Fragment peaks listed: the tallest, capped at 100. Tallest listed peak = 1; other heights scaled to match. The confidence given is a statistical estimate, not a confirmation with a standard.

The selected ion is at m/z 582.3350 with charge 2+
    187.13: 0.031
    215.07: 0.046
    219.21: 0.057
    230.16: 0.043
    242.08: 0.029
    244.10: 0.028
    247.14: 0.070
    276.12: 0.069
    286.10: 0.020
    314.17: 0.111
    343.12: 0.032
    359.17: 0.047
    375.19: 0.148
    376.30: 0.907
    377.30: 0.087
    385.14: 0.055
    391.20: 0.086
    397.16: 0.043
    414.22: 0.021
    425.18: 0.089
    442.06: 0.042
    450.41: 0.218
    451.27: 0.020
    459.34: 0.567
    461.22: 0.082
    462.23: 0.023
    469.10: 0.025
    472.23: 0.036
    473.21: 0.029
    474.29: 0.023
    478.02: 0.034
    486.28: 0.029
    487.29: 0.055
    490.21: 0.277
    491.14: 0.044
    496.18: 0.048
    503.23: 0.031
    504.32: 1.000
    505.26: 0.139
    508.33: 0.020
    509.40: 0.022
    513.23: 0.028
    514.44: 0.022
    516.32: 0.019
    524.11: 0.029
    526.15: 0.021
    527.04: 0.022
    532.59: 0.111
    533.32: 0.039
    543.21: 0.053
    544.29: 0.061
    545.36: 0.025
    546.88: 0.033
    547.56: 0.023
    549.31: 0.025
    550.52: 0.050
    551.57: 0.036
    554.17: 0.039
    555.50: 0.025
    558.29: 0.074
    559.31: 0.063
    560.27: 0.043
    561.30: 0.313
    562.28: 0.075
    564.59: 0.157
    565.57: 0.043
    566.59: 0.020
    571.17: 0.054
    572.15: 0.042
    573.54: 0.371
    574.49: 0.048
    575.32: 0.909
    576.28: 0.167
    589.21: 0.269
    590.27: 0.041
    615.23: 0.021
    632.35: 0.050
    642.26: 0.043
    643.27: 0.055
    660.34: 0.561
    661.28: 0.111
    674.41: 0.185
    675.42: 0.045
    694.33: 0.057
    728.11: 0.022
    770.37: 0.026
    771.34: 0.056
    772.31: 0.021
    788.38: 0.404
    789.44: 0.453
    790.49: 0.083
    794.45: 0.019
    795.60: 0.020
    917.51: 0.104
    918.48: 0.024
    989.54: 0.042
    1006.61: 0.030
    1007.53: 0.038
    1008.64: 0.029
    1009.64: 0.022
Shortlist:
- VFQDVAQK[+229.1629]	very strong
Chemical formula: C50[13C]4H87N12[15N]O15
Error: +0.5 ppm
Share of listed intensity explained: 71%
Backbone bonds with an ion: 6 of 7
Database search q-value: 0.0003
Observed mass: 1162.655 Da
Order not fixed by the main ion series: V1-F2
Ions assigned:
y1 376.30
y2 504.32
y3 575.32
y4 674.41
y5 789.44
y6 917.51
y6^2 459.34
b2 247.14
b3 375.19
b4 490.21
b5 589.21
b6 660.34
b7 788.38
y2-18 486.28
y2-17 487.29
y3-17 558.29
y6-18^2 450.41
b4-18 472.23
b6-18 642.26
b6-17 643.27
b7-18 770.37
a2 219.21
prec-18^2 573.54
y1 M+1 377.30
b4 M+1 491.14
y2 M+1 505.26
y3 M+1 576.28
b5 M+1 590.27
b6 M+1 661.28
y4 M+1 675.42
y5 M+1 790.49
y6 M+1 918.48

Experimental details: Taxonomy: Homo sapiens. The digestion used trypsin. Acquisition details: instrument Orbitrap Fusion Lumos, fragmentation CID. MS2 resolution: low (0.5 m/z tolerance).